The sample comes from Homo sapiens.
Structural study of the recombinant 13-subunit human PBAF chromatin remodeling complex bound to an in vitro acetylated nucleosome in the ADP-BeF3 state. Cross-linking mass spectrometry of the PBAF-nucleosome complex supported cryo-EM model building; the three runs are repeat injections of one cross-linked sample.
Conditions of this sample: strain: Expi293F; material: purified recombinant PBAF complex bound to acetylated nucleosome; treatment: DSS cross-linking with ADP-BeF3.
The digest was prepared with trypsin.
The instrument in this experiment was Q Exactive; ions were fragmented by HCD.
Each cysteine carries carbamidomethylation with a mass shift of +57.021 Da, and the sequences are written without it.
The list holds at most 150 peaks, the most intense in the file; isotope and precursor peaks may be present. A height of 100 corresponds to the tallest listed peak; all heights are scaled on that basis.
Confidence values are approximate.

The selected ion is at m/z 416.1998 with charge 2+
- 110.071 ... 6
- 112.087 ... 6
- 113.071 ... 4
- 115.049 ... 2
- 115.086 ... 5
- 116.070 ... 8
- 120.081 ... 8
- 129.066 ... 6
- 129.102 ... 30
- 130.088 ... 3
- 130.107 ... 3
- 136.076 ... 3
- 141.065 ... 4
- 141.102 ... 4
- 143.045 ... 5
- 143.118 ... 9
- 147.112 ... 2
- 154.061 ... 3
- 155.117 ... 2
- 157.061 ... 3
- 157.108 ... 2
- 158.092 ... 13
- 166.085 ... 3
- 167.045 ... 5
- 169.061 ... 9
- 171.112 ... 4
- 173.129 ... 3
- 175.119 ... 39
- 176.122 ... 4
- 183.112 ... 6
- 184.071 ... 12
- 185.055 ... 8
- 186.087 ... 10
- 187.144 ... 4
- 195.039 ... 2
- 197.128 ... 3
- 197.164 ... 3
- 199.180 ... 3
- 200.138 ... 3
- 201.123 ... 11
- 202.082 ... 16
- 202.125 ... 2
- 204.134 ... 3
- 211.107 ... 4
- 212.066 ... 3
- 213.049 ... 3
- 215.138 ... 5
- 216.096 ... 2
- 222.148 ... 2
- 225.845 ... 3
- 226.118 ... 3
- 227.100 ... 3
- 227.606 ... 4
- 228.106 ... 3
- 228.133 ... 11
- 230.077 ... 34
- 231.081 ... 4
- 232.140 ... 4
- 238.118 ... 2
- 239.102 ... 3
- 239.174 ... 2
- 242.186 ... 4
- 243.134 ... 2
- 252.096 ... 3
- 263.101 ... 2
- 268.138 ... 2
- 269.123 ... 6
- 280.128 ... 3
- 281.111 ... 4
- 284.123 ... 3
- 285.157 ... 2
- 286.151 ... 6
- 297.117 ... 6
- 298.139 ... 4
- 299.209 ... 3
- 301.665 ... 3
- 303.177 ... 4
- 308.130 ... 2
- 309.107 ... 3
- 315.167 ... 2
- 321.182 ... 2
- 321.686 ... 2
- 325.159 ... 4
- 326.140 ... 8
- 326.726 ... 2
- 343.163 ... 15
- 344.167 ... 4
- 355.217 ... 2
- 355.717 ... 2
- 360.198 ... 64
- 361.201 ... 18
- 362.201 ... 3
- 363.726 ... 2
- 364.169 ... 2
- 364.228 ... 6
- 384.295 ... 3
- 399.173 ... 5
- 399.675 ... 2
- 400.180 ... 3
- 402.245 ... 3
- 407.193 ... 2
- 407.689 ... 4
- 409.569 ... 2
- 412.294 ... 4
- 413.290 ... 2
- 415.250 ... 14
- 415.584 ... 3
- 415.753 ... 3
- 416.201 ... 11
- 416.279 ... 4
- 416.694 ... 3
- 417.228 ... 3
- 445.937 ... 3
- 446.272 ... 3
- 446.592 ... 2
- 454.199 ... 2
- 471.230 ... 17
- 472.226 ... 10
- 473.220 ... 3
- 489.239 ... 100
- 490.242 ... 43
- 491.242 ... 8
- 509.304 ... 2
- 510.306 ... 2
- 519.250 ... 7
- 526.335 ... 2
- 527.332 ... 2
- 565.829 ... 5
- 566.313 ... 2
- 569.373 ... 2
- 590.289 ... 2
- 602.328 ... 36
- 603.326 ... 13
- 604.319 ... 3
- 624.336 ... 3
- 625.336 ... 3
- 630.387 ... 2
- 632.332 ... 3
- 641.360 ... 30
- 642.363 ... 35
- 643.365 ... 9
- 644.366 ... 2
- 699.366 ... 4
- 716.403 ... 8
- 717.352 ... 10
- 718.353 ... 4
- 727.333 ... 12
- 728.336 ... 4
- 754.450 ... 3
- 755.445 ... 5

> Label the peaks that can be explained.
175.119: y1 +R | 303.177: y2 +Q | 360.198: y3 +G | 489.239: y4 +E | 602.328: y5 +I | 301.665: y5²⁺ | 717.352: y6 +D | 230.077: b2 +ND | 343.163: b3 +I | 157.108: y1-H2O | 158.092: y1-NH3 | 286.151: y2-NH3 | 471.230: y4-H2O | 212.066: b2-H2O | 213.049: b2-NH3 | 202.082: a2 | 315.167: a3 | 407.193: parent-H2O²⁺ | 407.689: parent-NH3²⁺ | 416.201: parent²⁺ | 186.087: internal GQ | 215.138: internal IE-CO | 243.134: internal IE | 112.087: Imm-R-NH3 | 176.122: y1 isotope | 231.081: b2 isotope | 344.167: b3 isotope | 361.201: y3 isotope | 362.201: y3 2nd isotope | 490.242: y4 isotope | 491.242: y4 2nd isotope | 603.326: y5 isotope | 718.353: y6 isotope

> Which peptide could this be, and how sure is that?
{"NDIEGQR": 0.99}

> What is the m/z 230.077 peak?
The ion b2 accounts for m/z 230.077: the first 2 residues (ND), charge 1+.

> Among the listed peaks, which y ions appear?
y1, y2, y3, y4, y5 and y6.

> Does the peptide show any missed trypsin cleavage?
It has none.